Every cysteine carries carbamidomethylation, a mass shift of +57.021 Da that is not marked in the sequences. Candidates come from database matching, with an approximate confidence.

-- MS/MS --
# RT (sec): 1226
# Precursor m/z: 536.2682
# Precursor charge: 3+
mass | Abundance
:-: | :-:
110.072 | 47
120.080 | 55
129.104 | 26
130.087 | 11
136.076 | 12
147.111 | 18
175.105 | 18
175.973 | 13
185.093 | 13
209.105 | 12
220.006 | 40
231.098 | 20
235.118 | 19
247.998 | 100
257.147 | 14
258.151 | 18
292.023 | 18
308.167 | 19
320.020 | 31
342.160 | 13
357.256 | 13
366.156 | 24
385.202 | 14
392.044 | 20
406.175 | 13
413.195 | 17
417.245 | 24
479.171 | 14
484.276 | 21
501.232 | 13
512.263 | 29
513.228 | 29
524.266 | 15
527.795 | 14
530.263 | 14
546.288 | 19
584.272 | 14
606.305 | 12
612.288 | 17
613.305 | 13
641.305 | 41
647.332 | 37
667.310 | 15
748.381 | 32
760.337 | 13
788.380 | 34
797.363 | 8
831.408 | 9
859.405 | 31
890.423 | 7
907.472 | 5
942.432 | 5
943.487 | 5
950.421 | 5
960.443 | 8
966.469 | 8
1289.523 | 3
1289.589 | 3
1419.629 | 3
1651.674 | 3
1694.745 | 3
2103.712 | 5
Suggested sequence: GFAHVEFATTEAAQK
Confidence: 0.99
Not ruled out: none
Mods: none | Theoretical neutral mass: 1605.7787 Da | Error: +2.5 ppm | Intensity explained: 39% | Bonds covered: 9 of 14 | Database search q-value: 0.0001 | Neutral mass: 1605.783 Da | Order not shown by the fragments: G1-H4, A12-Q14
Identified fragments:
110.072	imm H
120.080	imm F
130.087	y1-NH3
147.111	y1
413.195	b4
417.245	y4
512.263	b5
530.263	parent-H2O^3
546.288	y5
613.305	a6
641.305	b6
647.332	y6
748.381	y7
788.380	b7
831.408	a8
859.405	b8
942.432	b9-H2O
960.443	b9

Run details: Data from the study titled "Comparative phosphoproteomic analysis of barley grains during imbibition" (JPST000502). Experimental condition: organism: Hordeum vulgare; strain: Golden Promise; material: embryo; extract: phosphopeptide enrichment (HAMMOC, titania). Protein cleavage by trypsin. The mass spectrometer used for acquisition was TripleTOF 5600.